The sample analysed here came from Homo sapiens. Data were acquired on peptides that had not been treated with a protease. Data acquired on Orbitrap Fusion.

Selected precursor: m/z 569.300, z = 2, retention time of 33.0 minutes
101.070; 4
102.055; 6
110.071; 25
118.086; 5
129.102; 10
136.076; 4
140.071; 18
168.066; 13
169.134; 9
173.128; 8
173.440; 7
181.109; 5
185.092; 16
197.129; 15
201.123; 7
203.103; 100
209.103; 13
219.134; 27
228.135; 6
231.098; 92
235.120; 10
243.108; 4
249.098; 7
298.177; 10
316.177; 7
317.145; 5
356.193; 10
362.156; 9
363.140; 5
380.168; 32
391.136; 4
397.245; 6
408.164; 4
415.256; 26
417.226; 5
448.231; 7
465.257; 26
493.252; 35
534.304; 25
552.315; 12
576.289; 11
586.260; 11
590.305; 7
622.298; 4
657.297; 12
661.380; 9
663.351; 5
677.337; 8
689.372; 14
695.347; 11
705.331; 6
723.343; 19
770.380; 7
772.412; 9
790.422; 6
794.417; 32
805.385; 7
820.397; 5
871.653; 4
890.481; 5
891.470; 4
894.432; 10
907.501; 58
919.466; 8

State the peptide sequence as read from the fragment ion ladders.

The neutral mass of the precursor (m/z 569.300, 2+) is 1136.585 Da.

Starting from water plus a proton (19.018), the y series reads from the C-terminus:
y1 118.086: +99.068 = V
y2 219.134: +101.048 = T
y4 415.256: +196.122 = a gap that may be P + V (this step gives no order)
y5 552.315: +137.059 = H
y7 794.417: +242.102 = a gap that may be N + Q (this step gives no order)
y8 907.501: +113.084 = L/I
MH+ - last y ion: 230.09 = a gap that may be E + T, or M + V (this step gives no order)

Reading from the N-terminal end, the b series starts at a proton (1.007):
b2 231.098: +230.091 = a gap that may be E + T, or M + V (this step gives no order)
b? 723.343: +492.245 = residues not identified by this step
b? 820.397: +97.054 = P
b? 919.466: +99.069 = V
From: last b ion; to: whole peptide (MH+ - H2O); difference: 200.12 = a gap that may be L/I + S, or T + V (this step gives no order)

Sequence with mass gaps: (230.091 Da)L(242.102 Da)HPVTV. Leu and Ile weigh the same, so both are written L.

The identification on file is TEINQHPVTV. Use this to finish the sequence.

TE accounts for the 230.091 gap (calc. 230.090).
NQ accounts for the 242.102 gap (calc. 242.102).
Total: 1136.583 Da calculated, 1136.585 Da from the precursor.

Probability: 99%
Fragment matches: a2 at 203.103; b2 at 231.098; y8 at 907.501; internal INQH at 493.252; y7 at 794.417; internal NQH at 380.168; y2 at 219.134; y4 at 415.256; y5-H2O at 534.304; H immonium at 110.071; b6 at 723.343; internal PV at 197.129; y5 at 552.315; a6 at 695.347; internal PVT at 298.177; internal INQ at 356.193; internal HP at 235.120; internal PV-CO at 169.134; b8 at 919.466; y2-H2O at 201.123; E immonium at 102.055; b6-H2O at 705.331; internal IN at 228.135; y4-H2O at 397.245; y1 at 118.086; b7 at 820.397; y6-NH3 at 663.351; y8-NH3 at 890.481; Q immonium at 101.070; a8 at 891.470; internal NQ at 243.108